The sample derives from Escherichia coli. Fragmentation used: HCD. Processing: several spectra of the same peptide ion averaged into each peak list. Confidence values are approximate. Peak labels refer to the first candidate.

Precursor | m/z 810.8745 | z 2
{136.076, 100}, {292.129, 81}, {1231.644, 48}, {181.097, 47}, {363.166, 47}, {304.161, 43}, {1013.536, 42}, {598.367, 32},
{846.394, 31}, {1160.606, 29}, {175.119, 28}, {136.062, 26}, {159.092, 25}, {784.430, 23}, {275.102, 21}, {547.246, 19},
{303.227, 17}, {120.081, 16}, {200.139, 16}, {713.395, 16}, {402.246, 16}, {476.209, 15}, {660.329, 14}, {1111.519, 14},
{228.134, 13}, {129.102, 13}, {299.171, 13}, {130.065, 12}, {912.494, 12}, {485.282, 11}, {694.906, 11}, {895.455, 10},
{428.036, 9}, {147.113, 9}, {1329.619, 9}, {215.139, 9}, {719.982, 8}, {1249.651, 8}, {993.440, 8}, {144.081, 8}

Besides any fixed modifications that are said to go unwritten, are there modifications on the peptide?
Yes, namely phosphorylation on T10.

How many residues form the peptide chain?
Residue count: 13.

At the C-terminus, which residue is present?
Arginine (R).

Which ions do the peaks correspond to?
175.119 y1 +R; 402.246 y3 +NL; 1111.519 y9; 1329.619 y11 +AF; 292.129 b2 +YQ; 363.166 b3 +A; 485.282 y4-H3PO4; 598.367 y5-H3PO4; 713.395 y6-H3PO4; 784.430 y7-H3PO4; 912.494 y8-H3PO4; 993.440 y8-NH3; 1013.536 y9-H3PO4; 1160.606 y10-H3PO4; 1231.644 y11-H3PO4; 275.102 b2-NH3; 200.139 int(NL-CO); 228.134 int(NL); 120.081 Imm-F; 136.076 Imm-Y

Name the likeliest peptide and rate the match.
YQAFTQADLT[Phospho]NLR (confident, 99%)

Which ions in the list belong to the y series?
y1, y3, y9 and y11.

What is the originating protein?
ADP-L-glycero-D-manno-heptose-6-epimerase (hldD, P67910), residues 272 to 284.